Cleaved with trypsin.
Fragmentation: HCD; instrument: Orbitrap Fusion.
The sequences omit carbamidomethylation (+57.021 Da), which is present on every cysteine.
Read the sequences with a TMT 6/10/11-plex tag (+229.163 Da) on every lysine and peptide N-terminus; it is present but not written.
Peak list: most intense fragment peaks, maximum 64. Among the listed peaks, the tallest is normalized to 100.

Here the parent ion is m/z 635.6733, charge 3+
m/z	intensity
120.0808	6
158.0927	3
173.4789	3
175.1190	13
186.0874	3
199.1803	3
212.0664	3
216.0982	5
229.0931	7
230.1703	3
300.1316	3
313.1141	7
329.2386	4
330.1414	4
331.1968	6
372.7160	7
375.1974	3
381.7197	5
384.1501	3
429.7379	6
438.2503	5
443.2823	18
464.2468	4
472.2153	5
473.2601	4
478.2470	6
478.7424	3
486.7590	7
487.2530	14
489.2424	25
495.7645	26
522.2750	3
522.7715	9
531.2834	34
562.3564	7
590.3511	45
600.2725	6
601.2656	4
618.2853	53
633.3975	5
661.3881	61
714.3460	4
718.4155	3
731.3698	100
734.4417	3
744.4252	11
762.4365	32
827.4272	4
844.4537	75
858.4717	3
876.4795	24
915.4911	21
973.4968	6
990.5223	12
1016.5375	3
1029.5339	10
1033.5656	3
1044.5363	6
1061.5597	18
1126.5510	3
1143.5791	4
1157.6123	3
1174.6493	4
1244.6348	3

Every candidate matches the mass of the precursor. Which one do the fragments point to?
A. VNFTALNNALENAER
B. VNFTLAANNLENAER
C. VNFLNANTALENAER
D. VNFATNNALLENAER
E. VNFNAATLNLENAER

D, sequence VNFATNNALLENAER.

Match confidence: near certain, 99%
Fragment ions: immonium F (120.0808), y1-17 (158.0927), y1 (175.1190), int NA (186.0874), int TN (216.0982), int NN (229.0931), whole tag (230.1703), int NNA (300.1316), b1 (329.2386), int TNN (330.1414), y3 (375.1974), b2 (443.2823), y4-17 (472.2153), y4 (489.2424), a3 (562.3564), b3 (590.3511), y5-18 (600.2725), y5 (618.2853), a4 (633.3975), b4 (661.3881), y6-17 (714.3460), y6 (731.3698), a5 (734.4417), b5-18 (744.4252), b5 (762.4365), y7-17 (827.4272), y7 (844.4537), b6-18 (858.4717), b6 (876.4795), y8 (915.4911), b7-17 (973.4968), b7 (990.5223), y9 (1029.5339), a8 (1033.5656), b8-17 (1044.5363), b8 (1061.5597), y10-17 (1126.5510), y10 (1143.5791), b9-17 (1157.6123), b9 (1174.6493), y11 (1244.6348)